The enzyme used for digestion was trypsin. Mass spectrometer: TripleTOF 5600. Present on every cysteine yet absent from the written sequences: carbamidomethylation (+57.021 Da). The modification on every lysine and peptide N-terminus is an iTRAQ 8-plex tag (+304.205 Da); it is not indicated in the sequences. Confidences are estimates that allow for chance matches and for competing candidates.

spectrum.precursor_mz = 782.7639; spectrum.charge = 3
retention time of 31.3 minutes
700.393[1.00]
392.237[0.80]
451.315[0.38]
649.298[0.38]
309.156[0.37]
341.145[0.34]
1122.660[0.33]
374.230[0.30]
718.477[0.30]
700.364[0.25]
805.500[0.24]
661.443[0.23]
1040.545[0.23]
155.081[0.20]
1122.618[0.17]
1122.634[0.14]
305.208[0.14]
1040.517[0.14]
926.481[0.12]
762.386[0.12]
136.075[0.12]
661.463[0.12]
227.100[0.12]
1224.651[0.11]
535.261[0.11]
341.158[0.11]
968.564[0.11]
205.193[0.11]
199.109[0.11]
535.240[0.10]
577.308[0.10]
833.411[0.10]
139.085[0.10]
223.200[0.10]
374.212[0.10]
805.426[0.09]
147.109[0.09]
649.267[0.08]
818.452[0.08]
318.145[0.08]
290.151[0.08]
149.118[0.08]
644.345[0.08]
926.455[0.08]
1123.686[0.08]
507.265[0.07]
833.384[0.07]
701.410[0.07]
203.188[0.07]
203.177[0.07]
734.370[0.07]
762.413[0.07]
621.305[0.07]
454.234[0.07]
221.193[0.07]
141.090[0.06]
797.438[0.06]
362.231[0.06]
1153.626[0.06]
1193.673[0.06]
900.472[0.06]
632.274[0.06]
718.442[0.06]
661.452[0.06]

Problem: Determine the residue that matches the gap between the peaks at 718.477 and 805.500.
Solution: A residue mass of 87.032, that of serine (S), matches the observed gap of 87.023.

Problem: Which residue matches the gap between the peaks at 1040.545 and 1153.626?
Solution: Gap of 113.081 observed, consistent with residue mass 113.084 for leucine or isoleucine (L/I).

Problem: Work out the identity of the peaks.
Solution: 136.075 imm Y; 305.208 intact tag; 341.145 NPE internal; 392.237 b1; 451.315 y1; 661.452 y3; 700.393 b4; 718.477 y4; 797.438 b5; 805.500 y5; 926.481 b6; 968.564 y6; 1040.545 b7; 1122.634 y8; 1153.626 b8; 1193.673 y9; 1224.651 b9

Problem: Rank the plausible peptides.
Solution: SPPNPENIAPGYSGPLK
Confidence: 0.99